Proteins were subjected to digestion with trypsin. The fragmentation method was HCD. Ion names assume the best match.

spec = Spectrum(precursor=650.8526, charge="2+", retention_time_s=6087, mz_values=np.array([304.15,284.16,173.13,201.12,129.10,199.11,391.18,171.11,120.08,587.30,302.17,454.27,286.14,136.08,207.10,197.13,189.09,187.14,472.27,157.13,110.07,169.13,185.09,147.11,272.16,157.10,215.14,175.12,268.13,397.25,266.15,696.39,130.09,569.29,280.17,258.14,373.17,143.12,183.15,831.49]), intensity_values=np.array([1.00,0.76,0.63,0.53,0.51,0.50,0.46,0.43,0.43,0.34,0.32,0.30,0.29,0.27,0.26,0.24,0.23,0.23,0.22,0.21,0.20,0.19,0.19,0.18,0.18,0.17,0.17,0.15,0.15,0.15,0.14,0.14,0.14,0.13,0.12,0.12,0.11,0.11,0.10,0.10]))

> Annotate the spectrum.
207.10 [y2 +TS]; 304.15 [y3 +P]; 391.18 [y4 +S]; 587.30 [y6 +PV]; 201.12 [b2 +SL]; 302.17 [b3 +T]; 472.27 [b5 +LG]; 189.09 [y2-H2O]; 286.14 [y3-H2O]; 373.17 [y4-H2O]; 569.29 [y6-H2O]; 284.16 [b3-H2O]; 397.25 [b4-H2O]; 454.27 [b5-H2O]; 696.39 [b7-H2O]; 173.13 [a2]; 143.12 [int LG-CO]; 157.10 [int SP-CO]; 169.13 [int PV-CO]; 171.11 [int LG]; 185.09 [int SP]; 187.14 [int LT-CO]; 197.13 [int PV]; 199.11 [int PT]; 215.14 [int LT]; 272.16 [int TLG]

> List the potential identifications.
SLTLGIEPVSPTS
Assignment confidence: 0.99